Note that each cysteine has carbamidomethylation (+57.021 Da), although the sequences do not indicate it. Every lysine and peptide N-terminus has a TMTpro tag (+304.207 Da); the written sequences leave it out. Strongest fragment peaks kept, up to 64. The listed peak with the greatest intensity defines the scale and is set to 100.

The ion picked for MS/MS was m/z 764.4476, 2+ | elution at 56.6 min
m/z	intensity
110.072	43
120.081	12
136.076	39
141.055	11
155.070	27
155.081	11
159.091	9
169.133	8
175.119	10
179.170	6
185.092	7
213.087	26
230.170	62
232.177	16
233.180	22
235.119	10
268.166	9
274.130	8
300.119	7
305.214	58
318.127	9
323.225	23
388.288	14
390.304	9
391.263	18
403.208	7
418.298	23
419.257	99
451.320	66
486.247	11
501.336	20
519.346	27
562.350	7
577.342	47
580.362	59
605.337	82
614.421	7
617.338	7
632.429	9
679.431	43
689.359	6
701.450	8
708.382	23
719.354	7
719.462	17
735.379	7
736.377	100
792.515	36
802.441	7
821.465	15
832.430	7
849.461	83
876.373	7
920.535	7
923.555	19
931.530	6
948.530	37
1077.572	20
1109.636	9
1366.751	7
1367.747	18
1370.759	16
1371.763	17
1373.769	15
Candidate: NWMLVEK
Match probability: 99%
Modified residues: only the fixed ones
Formula: C58[13C]14H116N12[15N]4O17S
Monoisotopic mass: 1526.8776 Da
Matched intensity: 58%
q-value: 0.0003
Organism: Homo sapiens
Residues the ladder does not order: none
Matched peaks:
110.072	43	unknown
120.081	12	unknown
136.076	39	unknown
141.055	11	unknown
155.070	27	unknown
155.081	11	unknown
159.091	9	immonium W
169.133	8	unknown
175.119	10	unknown
179.170	6	unknown
185.092	7	unknown
213.087	26	unknown
230.170	62	unknown
232.177	16	unknown
233.180	22	unknown
235.119	10	unknown
268.166	9	unknown
274.130	8	unknown
300.119	7	unknown
305.214	58	intact tag
318.127	9	internal-WM
323.225	23	unknown
388.288	14	unknown
390.304	9	unknown
391.263	18	a1
403.208	7	unknown
418.298	23	unknown
419.257	99	b1
451.320	66	y1
486.247	11	unknown
501.336	20	unknown
519.346	27	unknown
562.350	7	y2-H2O
577.342	47	a2
580.362	59	y2
605.337	82	b2
614.421	7	unknown
617.338	7	unknown
632.429	9	unknown
679.431	43	y3
689.359	6	unknown
701.450	8	unknown
708.382	23	a3
719.354	7	b3-NH3
719.462	17	unknown
735.379	7	unknown
736.377	100	b3
792.515	36	y4
802.441	7	unknown
821.465	15	a4
832.430	7	b4-NH3
849.461	83	b4
876.373	7	unknown
920.535	7	a5
923.555	19	y5
931.530	6	unknown
948.530	37	b5
1077.572	20	b6
1109.636	9	y6
1366.751	7	unknown
1367.747	18	unknown
1370.759	16	unknown
1371.763	17	unknown
1373.769	15	unknown

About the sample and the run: Organism: Homo sapiens. Sample details: strain: PC3; fraction: 18. Enzyme used for proteolysis: trypsin. Instrument used: Q Exactive. Fragmentation used: HCD.